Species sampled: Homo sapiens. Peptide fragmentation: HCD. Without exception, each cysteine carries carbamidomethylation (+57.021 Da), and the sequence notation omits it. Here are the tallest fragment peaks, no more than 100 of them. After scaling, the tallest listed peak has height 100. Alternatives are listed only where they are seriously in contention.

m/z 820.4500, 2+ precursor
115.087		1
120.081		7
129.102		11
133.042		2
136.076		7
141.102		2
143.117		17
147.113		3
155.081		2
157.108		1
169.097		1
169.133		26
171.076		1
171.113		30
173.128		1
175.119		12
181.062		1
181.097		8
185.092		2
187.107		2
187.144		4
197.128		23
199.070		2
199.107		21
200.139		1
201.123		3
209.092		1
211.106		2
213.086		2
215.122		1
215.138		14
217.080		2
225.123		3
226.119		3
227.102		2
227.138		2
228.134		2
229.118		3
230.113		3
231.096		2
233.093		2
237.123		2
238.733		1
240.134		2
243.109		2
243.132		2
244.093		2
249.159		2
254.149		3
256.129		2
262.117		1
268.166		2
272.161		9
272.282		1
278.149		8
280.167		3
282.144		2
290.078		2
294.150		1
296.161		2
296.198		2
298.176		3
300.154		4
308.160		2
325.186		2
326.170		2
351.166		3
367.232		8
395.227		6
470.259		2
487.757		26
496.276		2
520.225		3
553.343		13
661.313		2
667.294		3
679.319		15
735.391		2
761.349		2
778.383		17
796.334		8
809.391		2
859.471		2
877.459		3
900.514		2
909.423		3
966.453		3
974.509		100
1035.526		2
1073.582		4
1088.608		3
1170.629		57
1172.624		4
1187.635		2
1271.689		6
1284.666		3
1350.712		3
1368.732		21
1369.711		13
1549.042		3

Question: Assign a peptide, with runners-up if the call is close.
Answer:
1. AVTPTPVPVVGSQMTR, 99%

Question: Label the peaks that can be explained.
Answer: 143.117 = a2, 157.108 = y1-H2O, 169.133 = int(PV-CO), 171.113 = b2, 173.128 = int(VT-CO), 175.119 = y1, 181.097 = int(TP-H2O), 197.128 = int(PV), 199.107 = int(TP), 201.123 = int(VT), 254.149 = b3-H2O, 272.161 = b3, 278.149 = int(PTP-H2O), 280.167 = int(VTP-H2O), 282.144 = int(TPT-H2O), 296.161 = int(PTP), 296.198 = int(VPV), 298.176 = int(VTP), 300.154 = int(TPT), 395.227 = int(PTPV), 470.259 = b5, 487.757 = y9 2+, 661.313 = y6-H2O, 679.319 = y6, 735.391 = y14 2+, 778.383 = y7, 877.459 = y8, 974.509 = y9, 1073.582 = y10, 1170.629 = y11, 1271.689 = y12, 1350.712 = y13-H2O, 1368.732 = y13

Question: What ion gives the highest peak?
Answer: That's y9 at m/z 974.509, in other words the last 9 residues (PVVGSQMTR), charge 1+.

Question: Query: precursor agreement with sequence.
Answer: The error is +5.6 ppm relative to the theoretical m/z of 820.4454.

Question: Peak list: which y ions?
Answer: y1, y6, y7, y8, y9, y10, y11, y12, y13 and y14.

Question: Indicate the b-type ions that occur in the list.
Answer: b2, b3 and b5.